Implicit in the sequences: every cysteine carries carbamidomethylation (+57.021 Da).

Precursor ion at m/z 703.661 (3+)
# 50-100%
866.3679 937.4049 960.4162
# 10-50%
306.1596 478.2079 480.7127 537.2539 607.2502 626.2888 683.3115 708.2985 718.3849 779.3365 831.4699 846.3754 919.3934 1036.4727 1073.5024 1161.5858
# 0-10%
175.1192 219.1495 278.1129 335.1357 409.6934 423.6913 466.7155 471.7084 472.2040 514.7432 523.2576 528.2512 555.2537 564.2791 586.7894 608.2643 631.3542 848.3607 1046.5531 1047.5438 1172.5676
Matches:
#1 TGHTSAAGYNLVASATEGDMR	secure, 99%
Modified residues: none; Elemental formula: C86H137N27O33S; Bonds covered: 14 of 20; Protein match: serine-type D-Ala-D-Ala carboxypeptidase (dacA, A0A6L9JNS6); Protein's organism: Photorhabdus laumondii; Precursor neutral mass: 2107.961 Da; Order not shown by the fragments: T1-A6, G18-D19
Peak identities: y1 175.1192 | internal-YN 278.1129 | y2 306.1596 | internal-GYN 335.1357 | b9++ 423.6913 | b10-H2O++ 471.7084 | b10-NH3++ 472.2040 | y4 478.2079 | b10++ 480.7127 | b11-H2O++ 528.2512 | b11++ 537.2539 | b6 555.2537 | b12++ 586.7894 | y5 607.2502 | b7 626.2888 | b8 683.3115 | y6 708.2985 | y7 779.3365 | b9 846.3754 | y8-H2O 848.3607 | y8 866.3679 | y9-H2O 919.3934 | y9 937.4049 | b10 960.4162 | y10 1036.4727 | b11 1073.5024 | b12 1172.5676

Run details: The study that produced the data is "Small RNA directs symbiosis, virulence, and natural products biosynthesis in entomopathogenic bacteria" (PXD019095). Material from Photorhabdus laumondii was analysed. Proteins were cut into peptides with trypsin. The instrument was Q Exactive.